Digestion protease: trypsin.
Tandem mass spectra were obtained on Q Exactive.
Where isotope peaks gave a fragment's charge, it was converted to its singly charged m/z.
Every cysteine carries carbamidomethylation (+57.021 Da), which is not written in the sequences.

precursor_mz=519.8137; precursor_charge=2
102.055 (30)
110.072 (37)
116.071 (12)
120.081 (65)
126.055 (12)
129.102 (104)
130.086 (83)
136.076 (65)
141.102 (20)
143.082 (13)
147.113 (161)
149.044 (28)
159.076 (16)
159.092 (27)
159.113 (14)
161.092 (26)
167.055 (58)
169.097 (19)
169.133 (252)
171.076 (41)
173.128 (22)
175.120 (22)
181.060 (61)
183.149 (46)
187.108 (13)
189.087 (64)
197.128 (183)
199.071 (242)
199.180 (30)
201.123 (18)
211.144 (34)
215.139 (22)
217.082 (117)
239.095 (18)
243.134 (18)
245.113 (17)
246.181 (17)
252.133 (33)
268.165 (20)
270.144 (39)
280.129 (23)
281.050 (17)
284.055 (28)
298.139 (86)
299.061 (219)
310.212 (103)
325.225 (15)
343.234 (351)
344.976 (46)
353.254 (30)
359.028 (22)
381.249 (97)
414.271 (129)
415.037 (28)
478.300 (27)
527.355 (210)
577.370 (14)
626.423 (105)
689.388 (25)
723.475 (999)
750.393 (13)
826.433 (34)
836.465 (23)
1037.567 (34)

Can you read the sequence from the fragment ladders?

The neutral mass is 1037.613 Da for the 2+ precursor at m/z 519.8137.

y series, C-terminal end first, starting from the mass of water plus a proton (19.018):
y1 147.113: +128.095 = K
y2 246.181: +99.068 = V
y3 343.234: +97.053 = P
y4 414.271: +71.037 = A
y5 527.355: +113.084 = L/I
y6 626.423: +99.068 = V
y7 723.475: +97.052 = P
Final y -> MH+: 315.15 = a stretch that the mass alone does not identify

Putting the steps together: <315.15>PVLAPVK. This is not a full sequence. Leu and Ile weigh the same, so both are written L.

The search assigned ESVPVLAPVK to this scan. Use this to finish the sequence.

315.15: ESV, 315.143 by calculation
Total: 1037.612 Da calculated, 1037.613 Da from the precursor.

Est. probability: 0.99
Peaks accounted for:
- 147.11: y1 +K
- 246.18: y2 +V
- 343.23: y3 +P
- 414.27: y4 +A
- 527.36: y5 +L
- 626.42: y6 +V
- 723.48: y7 +P
- 217.08: b2 +ES
- 129.10: y1-H2O
- 130.09: y1-NH3
- 325.23: y3-H2O
- 199.07: b2-H2O
- 298.14: b3-H2O
- 102.06: a1
- 189.09: a2
- 141.10: internal AP-CO
- 159.11: internal SV-CO
- 169.10: internal AP
- 169.13: internal VP-CO
- 187.11: internal SV
- 197.13: internal VP
- 268.17: internal APV
- 310.21: internal PVL
- 381.25: internal PVLA
- 478.30: internal PVLAP
- 577.37: internal PVLAPV